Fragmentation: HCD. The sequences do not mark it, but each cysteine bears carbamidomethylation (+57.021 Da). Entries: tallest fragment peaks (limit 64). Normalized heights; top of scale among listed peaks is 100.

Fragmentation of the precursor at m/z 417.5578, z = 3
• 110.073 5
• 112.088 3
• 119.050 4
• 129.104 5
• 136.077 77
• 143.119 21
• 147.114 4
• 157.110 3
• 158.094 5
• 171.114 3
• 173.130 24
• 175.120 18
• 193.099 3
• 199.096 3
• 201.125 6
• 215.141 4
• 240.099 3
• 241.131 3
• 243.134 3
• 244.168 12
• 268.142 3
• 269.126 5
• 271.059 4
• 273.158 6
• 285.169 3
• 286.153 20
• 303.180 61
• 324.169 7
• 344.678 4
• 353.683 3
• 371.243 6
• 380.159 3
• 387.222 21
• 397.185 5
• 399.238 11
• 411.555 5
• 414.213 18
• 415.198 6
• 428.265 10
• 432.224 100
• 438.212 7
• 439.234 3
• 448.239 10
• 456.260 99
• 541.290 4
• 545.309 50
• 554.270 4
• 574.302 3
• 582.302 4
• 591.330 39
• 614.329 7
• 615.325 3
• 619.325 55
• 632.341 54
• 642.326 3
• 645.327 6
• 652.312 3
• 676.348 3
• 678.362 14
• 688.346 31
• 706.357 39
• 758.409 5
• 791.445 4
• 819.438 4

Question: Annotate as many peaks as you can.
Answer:
m/z 432.224: y3+
m/z 456.260: b4+
m/z 136.077: imm. Y
m/z 303.180: y2+
m/z 619.325: b5+
m/z 632.341: y5+
m/z 545.309: y4+
m/z 706.357: b6+
m/z 591.330: a5+
m/z 688.346: b6-H2O+
m/z 173.130: internal SL-CO
m/z 143.119: internal LG-CO
m/z 286.153: b2+
m/z 414.213: y3-H2O+
m/z 175.120: y1+
m/z 678.362: a6+
m/z 399.238: b3+
m/z 428.265: a4+
m/z 614.329: y5-H2O+
m/z 415.198: y3-NH3+
m/z 201.125: internal SL
m/z 273.158: y4++
m/z 371.243: a3+
m/z 269.126: b2-NH3+
m/z 411.555: precursor-H2O+++
m/z 158.094: y1-NH3+
m/z 791.445: a7+
m/z 819.438: b7+
m/z 344.678: b6-H2O++
m/z 215.141: internal EL-CO
m/z 353.683: b6++
m/z 157.110: y1-H2O+
m/z 439.234: b4-NH3+
m/z 171.114: internal LG
m/z 268.142: b2-H2O+
m/z 112.088: imm. R-NH3
m/z 285.169: y2-H2O+
m/z 243.134: internal EL

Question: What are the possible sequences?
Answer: RELGYSLEQR
Certainty: almost certain, 99%

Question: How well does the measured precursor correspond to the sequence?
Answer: Calculated m/z 417.5544 implies an error of +8.0 ppm.

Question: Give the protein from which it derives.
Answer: Putative histone PARylation factor 1-like (A8MVJ9), residues 198 to 207 (not unique: other genes encoding it, 1).

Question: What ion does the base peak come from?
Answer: What appears at m/z 432.224 is y3+, namely the last 3 residues (EQR), charge 1+.

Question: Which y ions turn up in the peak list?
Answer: y1, y2, y3, y4 and y5.